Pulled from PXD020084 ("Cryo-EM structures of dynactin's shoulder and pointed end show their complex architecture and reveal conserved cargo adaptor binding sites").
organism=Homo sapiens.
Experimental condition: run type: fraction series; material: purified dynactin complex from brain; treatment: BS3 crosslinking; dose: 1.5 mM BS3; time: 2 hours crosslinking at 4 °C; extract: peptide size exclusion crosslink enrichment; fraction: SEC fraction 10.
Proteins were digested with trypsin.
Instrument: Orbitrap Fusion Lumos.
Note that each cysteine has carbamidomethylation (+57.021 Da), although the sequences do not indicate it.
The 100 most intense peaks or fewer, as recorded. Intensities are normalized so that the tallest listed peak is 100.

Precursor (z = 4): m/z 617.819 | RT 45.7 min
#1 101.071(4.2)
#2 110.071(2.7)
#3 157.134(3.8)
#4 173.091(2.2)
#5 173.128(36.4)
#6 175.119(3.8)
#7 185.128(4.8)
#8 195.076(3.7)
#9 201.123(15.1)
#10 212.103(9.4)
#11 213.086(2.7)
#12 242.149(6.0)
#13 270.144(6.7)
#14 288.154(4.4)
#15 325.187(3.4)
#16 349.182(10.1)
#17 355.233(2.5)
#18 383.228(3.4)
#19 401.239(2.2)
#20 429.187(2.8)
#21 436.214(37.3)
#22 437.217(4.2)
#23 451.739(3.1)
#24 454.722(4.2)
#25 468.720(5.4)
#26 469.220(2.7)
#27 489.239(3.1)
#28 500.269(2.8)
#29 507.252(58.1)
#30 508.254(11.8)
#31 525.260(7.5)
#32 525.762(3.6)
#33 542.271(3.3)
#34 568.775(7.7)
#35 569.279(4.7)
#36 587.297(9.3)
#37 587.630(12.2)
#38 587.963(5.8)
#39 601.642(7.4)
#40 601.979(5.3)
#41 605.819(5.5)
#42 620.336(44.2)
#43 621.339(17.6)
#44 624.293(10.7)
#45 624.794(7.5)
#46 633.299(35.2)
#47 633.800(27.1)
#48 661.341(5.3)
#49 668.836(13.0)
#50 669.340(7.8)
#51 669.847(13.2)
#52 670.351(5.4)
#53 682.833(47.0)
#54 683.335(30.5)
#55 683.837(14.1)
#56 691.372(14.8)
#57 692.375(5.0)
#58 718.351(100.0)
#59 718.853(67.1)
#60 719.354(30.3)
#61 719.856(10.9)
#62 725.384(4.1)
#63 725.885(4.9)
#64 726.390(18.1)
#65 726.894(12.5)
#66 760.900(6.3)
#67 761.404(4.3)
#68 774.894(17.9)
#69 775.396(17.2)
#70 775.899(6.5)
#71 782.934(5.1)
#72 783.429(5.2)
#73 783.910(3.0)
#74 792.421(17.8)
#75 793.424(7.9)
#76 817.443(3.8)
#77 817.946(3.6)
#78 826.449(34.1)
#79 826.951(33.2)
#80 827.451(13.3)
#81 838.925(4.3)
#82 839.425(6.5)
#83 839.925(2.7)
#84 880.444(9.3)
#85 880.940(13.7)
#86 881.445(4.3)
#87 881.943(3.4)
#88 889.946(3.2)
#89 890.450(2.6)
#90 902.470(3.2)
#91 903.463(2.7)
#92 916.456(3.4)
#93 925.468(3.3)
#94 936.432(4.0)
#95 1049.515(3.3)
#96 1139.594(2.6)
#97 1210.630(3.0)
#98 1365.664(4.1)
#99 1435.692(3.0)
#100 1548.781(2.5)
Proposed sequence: SGFHLEHQLSEVALQTALASSSR (near certain, 99%)
Modifications: none
Formula: C106H170N32O36
Calculated mass: 2467.2455 Da
Bond coverage: 16 of 22
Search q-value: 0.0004
Protein's organism: Homo sapiens
Order not fixed by the main ion series: S1-H4, E6-Q8
Fragment matches:
| m/z | ion |
|---|---|
| 101.071 | imm. Q |
| 110.071 | imm. H |
| 157.134 | AL-CO internal |
| 173.091 | TA internal |
| 173.128 | LS-CO internal |
| 175.119 | y(1) |
| 185.128 | AL internal |
| 201.123 | LS internal |
| 242.149 | QL internal |
| 349.182 | y(3) |
| 429.187 | b(4) |
| 436.214 | y(4) |
| 437.217 | y(4) isotope |
| 451.739 | y(9)-H2O++ |
| 468.720 | b(8)++ |
| 469.220 | b(8)++ isotope |
| 489.239 | y(5)-H2O |
| 507.252 | y(5) |
| 508.254 | LEHQ internal |
| 525.260 | b(9)++ |
| 525.762 | b(9)++ isotope |
| 542.271 | b(5) |
| 568.775 | b(10)++ |
| 569.279 | b(10)++ isotope |
| 620.336 | y(6) |
| 621.339 | y(6) isotope |
| 624.293 | b(11)-H2O++ |
| 624.794 | b(11)-H2O++ isotope |
| 633.299 | b(11)++ |
| 633.800 | b(11)++ isotope |
| 682.833 | b(12)++ |
| 683.335 | b(12)++ isotope |
| 683.837 | b(12)++ 2nd isotope |
| 691.372 | y(7) |
| 692.375 | y(7) isotope |
| 718.351 | b(13)++ |
| 718.853 | b(13)++ isotope |
| 719.354 | b(13)++ 2nd isotope |
| 719.856 | b(13)++ 3rd isotope |
| 774.894 | b(14)++ |
| 775.396 | b(14)++ isotope |
| 775.899 | b(14)++ 2nd isotope |
| 792.421 | y(8) |
| 793.424 | y(8) isotope |
| 838.925 | b(15)++ |
| 839.425 | b(15)++ isotope |
| 839.925 | b(15)++ 2nd isotope |
| 880.444 | b(16)-H2O++ |
| 880.940 | b(16)-NH3++ |
| 881.445 | b(16)-NH3++ isotope |
| 881.943 | b(16)-NH3++ 2nd isotope |
| 902.470 | y(9)-H2O |
| 916.456 | b(17)-NH3++ |
| 936.432 | b(8) |
| 1049.515 | b(9) |
| 1435.692 | b(13) |
| 1548.781 | b(14) |